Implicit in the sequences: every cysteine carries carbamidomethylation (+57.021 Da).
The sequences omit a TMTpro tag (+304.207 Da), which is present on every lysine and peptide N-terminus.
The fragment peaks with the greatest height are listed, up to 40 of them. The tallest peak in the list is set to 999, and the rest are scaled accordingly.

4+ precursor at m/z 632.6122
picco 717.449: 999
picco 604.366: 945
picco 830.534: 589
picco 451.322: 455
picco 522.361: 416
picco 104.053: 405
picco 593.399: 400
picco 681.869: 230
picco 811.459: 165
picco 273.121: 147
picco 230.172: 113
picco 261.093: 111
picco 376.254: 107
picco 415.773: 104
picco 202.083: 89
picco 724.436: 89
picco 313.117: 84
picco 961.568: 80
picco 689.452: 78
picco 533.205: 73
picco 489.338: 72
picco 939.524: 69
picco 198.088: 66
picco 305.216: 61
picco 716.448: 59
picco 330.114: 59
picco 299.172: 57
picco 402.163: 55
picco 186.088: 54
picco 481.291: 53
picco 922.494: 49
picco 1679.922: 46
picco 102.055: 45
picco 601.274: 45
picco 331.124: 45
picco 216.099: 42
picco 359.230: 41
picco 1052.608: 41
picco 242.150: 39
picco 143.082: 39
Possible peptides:
- ALDLLMESNAIIQSMAAK | 0.99
Precursor mass error: +5.9 ppm; Explained intensity: 88%; Cleavages seen: 13 of 17; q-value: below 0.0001
Peak identities: 102.055 E immonium, 104.053 M immonium, 143.082 int AA, 186.088 int NA, 198.088 int QS-18, 202.083 int SN, 216.099 int QS, 242.150 int IQ, 261.093 int ME, 273.121 int SNA, 299.172 int NAI, 305.216 intact tag, 313.117 int ESN-18, 331.124 int ESN, 376.254 b1, 402.163 int ESNA, 451.322 y1, 489.338 b2, 522.361 y2, 593.399 y3, 604.366 b3, 689.452 a4, 717.449 b4, 724.436 y4, 811.459 y5, 830.534 b5, 922.494 y6-17, 939.524 y6, 961.568 b6, 1052.608 y7

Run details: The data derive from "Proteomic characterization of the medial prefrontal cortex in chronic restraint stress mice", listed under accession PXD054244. In terms of species, the sample is from Mus musculus. The sample: material: medial prefrontal cortex. Enzyme: trypsin. Acquisition instrument: Orbitrap Fusion Lumos.